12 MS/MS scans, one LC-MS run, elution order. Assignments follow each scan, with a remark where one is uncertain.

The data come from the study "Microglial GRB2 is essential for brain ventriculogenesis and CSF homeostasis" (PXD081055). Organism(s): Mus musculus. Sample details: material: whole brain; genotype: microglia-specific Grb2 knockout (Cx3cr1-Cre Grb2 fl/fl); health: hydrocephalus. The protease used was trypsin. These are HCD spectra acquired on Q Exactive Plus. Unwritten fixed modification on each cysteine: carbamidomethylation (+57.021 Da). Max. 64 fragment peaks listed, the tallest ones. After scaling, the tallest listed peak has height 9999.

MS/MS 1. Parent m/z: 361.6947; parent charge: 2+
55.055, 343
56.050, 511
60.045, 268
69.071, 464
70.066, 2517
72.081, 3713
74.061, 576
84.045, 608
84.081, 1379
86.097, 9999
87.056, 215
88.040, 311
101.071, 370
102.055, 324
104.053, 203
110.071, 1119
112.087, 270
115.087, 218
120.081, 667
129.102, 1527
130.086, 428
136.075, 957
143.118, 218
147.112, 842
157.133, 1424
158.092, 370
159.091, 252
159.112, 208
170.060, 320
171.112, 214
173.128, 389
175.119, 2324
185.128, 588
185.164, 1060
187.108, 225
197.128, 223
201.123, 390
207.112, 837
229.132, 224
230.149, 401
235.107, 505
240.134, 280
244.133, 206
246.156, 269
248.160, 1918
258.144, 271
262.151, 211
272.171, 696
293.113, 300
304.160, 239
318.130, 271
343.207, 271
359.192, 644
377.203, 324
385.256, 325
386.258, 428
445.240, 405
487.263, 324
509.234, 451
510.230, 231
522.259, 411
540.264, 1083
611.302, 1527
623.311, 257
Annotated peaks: none made
Suggested sequence: no peptide assigned
Observed mass: 721.375 Da

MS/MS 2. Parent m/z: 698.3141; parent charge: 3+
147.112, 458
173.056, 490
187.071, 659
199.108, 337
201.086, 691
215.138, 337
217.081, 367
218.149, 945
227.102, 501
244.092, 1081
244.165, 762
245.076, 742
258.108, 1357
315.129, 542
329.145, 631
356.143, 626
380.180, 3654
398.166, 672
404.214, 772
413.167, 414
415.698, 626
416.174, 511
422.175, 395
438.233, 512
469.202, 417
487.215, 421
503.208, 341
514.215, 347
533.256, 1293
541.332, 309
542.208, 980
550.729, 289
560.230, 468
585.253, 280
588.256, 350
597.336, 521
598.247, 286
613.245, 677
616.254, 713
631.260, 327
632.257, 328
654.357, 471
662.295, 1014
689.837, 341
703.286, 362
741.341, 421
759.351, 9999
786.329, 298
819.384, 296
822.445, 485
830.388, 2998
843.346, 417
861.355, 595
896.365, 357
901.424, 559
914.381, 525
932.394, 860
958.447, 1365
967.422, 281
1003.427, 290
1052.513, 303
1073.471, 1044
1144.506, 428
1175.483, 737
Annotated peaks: none made
Suggested sequence: no confident match
Observed mass: 2091.920 Da

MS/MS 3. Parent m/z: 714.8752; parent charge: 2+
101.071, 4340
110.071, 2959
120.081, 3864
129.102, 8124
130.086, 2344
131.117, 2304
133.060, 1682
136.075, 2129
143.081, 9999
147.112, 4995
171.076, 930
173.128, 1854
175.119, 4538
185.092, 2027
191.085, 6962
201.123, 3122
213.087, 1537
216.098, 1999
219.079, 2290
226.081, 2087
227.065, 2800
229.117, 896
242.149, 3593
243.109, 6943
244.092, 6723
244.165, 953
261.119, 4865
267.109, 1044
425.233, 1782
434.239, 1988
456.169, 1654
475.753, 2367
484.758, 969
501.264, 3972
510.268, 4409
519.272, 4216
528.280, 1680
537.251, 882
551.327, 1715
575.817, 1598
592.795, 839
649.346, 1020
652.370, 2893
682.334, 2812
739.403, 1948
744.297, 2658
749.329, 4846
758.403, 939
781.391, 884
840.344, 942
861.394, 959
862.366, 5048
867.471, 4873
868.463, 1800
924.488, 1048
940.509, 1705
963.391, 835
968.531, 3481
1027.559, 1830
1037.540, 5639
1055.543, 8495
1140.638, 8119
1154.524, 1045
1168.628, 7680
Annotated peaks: none made
Suggested sequence: no peptide assigned
Observed mass: 1427.736 Da

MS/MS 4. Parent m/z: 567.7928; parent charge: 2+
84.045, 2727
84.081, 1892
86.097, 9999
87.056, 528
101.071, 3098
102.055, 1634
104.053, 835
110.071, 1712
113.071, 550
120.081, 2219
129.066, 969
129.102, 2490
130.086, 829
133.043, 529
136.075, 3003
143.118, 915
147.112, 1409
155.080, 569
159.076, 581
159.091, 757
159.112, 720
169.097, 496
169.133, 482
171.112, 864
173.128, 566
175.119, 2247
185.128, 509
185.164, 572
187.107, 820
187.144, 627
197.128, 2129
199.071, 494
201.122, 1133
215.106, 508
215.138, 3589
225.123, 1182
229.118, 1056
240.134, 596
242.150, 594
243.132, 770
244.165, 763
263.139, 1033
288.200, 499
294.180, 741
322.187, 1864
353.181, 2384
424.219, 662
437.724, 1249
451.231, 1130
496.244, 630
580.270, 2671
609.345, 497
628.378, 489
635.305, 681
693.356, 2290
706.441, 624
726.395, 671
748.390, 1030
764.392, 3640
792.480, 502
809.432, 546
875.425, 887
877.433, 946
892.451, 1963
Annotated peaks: {"y1": 147.11, "y5": 635.31, "y6": 748.39, "y7": 877.43, "b2": 159.08, "y1-H2O": 129.10, "y1-NH3": 130.09, "b3-H2O": 240.13, "immonium E-H2O": 84.05, "immonium K-NH3": 84.08, "immonium L/I": 86.10, "immonium E": 102.06, "immonium M": 104.05}
Suggested sequence: ASVELLDEMK, probability 75%
Observed mass: 1133.571 Da

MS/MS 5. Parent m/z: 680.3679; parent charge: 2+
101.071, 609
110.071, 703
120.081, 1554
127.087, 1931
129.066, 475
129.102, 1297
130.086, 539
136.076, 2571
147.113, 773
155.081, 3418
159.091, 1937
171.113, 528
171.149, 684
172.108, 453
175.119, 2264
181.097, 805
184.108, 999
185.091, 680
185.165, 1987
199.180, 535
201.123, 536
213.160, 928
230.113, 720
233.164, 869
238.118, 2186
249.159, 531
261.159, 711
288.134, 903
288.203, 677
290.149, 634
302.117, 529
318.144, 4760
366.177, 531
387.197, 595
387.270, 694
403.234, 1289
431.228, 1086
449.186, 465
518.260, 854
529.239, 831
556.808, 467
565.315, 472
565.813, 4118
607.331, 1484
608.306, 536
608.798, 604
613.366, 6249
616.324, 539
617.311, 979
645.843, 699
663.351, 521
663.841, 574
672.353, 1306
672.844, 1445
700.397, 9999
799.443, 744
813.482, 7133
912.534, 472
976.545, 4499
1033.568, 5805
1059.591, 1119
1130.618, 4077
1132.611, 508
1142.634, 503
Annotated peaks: none made
Suggested sequence: unidentified
Observed mass: 1358.721 Da

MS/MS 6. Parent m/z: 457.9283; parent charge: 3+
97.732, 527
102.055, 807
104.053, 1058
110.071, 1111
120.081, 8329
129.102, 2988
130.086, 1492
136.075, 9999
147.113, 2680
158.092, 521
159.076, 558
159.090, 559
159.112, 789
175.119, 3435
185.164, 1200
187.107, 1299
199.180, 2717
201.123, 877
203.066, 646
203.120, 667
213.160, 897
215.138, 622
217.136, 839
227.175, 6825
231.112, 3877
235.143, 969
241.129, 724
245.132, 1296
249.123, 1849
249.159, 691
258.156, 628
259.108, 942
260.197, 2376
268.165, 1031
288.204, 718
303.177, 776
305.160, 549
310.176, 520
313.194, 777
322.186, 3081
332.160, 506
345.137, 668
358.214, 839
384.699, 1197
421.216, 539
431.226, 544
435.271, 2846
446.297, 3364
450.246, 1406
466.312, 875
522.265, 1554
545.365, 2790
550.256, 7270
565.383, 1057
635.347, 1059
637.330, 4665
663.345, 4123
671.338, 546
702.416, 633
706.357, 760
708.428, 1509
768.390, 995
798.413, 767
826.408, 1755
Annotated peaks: none made
Suggested sequence: not identified
Observed mass: 1370.763 Da

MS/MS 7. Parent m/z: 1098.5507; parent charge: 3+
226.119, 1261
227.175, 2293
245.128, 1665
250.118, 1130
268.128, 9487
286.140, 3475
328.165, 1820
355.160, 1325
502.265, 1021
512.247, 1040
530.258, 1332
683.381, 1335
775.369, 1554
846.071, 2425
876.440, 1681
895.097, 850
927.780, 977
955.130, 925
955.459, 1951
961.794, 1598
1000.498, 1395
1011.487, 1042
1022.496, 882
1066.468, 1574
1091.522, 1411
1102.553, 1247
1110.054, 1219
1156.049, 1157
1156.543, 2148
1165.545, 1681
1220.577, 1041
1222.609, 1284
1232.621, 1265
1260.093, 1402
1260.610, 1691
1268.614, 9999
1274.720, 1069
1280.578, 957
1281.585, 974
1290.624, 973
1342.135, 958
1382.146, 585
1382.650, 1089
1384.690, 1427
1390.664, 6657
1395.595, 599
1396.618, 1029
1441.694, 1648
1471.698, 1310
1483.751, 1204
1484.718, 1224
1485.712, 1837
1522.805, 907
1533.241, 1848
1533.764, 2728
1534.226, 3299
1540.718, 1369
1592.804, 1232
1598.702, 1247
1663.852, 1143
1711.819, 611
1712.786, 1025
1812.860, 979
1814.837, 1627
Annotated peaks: none made
Suggested sequence: unknown
Observed mass: 3292.630 Da

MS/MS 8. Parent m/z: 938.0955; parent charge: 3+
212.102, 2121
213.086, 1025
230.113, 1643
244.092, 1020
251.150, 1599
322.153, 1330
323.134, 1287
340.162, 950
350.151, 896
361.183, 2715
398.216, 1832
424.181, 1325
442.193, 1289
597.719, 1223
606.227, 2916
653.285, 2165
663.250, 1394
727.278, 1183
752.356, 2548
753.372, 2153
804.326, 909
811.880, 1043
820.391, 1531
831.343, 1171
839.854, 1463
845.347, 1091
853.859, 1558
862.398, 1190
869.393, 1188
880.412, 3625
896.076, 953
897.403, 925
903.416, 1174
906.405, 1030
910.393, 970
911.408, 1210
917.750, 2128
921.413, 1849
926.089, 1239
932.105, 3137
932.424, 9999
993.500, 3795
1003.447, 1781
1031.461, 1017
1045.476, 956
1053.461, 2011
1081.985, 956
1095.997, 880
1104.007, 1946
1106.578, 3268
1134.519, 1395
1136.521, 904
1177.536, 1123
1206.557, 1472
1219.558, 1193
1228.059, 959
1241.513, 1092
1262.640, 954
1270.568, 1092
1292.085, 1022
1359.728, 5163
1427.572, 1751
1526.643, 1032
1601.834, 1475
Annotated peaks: none made
Suggested sequence: not identified
Observed mass: 2811.265 Da

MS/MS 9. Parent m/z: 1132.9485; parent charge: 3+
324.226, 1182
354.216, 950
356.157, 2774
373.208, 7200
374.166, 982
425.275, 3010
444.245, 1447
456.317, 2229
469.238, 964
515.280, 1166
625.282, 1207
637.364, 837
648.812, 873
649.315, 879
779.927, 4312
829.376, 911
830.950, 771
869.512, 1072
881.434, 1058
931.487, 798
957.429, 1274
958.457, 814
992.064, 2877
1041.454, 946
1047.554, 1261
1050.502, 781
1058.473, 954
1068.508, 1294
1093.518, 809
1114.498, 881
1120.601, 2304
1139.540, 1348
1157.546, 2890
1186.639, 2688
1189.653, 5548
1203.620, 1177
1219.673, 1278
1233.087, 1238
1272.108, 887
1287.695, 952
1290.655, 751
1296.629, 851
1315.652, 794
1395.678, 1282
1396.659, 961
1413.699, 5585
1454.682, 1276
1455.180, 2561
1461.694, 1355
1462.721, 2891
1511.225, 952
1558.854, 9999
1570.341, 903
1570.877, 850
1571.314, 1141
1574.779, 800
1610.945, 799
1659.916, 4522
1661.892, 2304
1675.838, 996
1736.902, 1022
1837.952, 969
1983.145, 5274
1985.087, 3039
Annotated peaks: none made
Suggested sequence: unidentified
Observed mass: 3395.824 Da

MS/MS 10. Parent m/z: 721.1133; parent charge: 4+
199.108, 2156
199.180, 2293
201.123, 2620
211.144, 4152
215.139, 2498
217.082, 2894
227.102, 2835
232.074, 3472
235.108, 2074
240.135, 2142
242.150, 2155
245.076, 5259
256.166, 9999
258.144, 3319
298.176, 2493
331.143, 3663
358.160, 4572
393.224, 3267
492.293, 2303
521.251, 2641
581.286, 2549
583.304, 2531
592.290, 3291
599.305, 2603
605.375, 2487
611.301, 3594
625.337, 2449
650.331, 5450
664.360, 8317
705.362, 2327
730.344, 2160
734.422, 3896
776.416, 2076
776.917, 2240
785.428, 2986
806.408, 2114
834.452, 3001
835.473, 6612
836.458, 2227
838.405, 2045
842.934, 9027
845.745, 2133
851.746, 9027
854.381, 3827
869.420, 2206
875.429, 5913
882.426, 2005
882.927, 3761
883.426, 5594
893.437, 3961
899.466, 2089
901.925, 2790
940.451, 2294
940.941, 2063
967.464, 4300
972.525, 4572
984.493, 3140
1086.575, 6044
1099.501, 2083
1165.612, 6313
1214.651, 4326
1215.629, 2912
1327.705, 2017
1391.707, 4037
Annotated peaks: none made
Suggested sequence: not identified
Observed mass: 2880.424 Da

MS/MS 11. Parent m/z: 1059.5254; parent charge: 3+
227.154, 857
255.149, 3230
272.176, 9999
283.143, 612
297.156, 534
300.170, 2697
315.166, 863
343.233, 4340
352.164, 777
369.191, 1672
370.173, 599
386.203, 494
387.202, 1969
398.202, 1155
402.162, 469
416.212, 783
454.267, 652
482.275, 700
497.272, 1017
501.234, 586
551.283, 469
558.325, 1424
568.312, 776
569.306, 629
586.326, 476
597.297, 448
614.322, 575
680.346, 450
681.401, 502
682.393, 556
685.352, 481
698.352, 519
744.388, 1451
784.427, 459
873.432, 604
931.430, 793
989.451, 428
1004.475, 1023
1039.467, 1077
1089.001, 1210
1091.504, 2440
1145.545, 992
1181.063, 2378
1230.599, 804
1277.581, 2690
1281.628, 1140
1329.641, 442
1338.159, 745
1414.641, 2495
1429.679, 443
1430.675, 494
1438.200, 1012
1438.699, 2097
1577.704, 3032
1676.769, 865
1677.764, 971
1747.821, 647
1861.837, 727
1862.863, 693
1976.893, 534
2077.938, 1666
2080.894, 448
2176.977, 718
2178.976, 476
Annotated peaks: none made
Suggested sequence: no peptide assigned
Observed mass: 3175.554 Da

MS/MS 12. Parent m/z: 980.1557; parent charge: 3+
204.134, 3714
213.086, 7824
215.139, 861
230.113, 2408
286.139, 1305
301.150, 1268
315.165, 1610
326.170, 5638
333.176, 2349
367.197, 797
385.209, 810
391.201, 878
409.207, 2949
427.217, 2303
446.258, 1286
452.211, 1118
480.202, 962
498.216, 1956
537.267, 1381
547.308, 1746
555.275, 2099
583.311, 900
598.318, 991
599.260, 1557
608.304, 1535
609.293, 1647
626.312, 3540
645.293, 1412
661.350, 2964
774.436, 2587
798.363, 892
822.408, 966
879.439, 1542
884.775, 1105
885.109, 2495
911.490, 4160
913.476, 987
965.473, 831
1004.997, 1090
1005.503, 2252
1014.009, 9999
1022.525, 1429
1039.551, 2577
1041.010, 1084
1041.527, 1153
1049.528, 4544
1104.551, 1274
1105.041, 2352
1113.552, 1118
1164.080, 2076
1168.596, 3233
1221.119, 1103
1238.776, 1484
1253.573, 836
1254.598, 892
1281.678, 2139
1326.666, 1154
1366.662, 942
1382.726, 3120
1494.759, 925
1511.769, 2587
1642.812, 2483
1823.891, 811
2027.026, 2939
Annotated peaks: none made
Suggested sequence: no confident match
Observed mass: 2937.445 Da